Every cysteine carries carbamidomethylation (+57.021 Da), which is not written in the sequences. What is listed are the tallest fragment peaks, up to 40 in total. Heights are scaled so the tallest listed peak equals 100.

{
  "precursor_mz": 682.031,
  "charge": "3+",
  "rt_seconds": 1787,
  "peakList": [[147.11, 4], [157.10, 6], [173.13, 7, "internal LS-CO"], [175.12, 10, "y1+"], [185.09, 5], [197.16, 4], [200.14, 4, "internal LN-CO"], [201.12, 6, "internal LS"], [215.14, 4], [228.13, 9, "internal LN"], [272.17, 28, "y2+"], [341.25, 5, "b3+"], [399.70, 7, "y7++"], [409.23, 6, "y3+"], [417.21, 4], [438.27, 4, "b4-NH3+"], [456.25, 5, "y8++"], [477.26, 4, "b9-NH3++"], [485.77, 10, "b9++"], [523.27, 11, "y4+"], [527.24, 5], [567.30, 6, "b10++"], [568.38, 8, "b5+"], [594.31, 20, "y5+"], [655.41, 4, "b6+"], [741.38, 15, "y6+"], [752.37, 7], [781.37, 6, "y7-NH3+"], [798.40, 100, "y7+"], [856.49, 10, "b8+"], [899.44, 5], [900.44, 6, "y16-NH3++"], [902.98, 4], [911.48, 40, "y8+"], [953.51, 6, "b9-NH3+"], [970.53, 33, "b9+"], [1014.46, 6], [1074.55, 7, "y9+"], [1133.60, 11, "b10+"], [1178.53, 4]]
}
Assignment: KVLNLSSNNYLGFANHPR
Reliability: moderate, 75%
Not ruled out: KVINLSSNNYLGFANHPR [very weak, 20%]
Leucine and isoleucine cannot be told apart here.

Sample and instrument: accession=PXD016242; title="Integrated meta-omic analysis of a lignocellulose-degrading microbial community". Experimental condition: organism: SEM1b microbial consortium (Ruminiclostridium thermocellum, Coprothermobacter proteolyticus, Methanothermobacter thermautotrophicus and others); material: cells from culture; medium: spruce cellulose medium; time: 23 h. Peptides were generated by digestion with trypsin. Instrument = Q Exactive; fragmentation = HCD.